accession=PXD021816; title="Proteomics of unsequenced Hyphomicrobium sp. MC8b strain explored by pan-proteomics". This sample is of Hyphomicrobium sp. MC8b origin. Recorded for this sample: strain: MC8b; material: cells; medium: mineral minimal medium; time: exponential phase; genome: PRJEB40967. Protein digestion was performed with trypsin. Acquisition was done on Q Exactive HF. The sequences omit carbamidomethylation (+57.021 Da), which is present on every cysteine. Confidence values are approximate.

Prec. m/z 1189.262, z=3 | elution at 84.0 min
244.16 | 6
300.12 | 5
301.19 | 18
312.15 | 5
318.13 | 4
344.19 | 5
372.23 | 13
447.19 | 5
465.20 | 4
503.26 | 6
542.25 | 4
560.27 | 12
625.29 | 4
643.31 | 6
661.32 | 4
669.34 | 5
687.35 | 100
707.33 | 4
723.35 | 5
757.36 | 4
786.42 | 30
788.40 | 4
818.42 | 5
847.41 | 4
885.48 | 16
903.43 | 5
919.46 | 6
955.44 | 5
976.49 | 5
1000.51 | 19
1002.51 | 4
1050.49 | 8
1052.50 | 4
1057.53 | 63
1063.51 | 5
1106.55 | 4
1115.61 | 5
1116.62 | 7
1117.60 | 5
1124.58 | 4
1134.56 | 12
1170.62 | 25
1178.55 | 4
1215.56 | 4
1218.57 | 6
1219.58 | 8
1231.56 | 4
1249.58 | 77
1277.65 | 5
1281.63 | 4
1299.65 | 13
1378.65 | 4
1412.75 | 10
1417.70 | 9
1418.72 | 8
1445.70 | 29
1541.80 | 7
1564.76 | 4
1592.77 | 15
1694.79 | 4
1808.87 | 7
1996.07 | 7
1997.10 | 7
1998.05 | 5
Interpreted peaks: no ion series assigned
Potential peptides: unidentified
Precursor neutral mass: 3564.764 Da